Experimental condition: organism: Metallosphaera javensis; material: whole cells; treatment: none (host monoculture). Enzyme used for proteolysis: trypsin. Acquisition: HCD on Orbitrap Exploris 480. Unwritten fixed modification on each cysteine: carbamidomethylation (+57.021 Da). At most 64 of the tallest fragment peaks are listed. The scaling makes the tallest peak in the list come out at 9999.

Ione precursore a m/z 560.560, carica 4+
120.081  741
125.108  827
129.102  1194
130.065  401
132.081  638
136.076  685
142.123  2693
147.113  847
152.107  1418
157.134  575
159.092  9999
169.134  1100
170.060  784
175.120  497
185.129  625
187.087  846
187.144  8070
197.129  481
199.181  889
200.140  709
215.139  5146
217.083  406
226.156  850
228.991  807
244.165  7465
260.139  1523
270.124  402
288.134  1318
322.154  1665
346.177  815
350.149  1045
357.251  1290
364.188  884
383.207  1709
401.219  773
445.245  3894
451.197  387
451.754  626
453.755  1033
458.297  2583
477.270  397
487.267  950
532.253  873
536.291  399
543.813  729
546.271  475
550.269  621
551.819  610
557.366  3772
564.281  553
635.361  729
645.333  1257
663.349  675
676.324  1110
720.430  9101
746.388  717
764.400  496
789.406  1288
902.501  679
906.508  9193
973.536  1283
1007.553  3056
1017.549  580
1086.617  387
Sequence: NLKPLEESEIIAIIDEEKR
ID confidence: 90%
Mods: none | Monoisotopic mass: 2238.2107 Da | Neutral mass: 2238.211 Da | Residues the ladder does not order: N1-I10, D15-K18
Marked peaks: y1 (175.120), a2 (200.140), y7^2 (451.754), y8^2 (487.267), y9^2 (543.813), y5 (676.324), y13-NH3^2 (764.400), y6 (789.406), y7 (902.501), y8 (973.536), y9 (1086.617)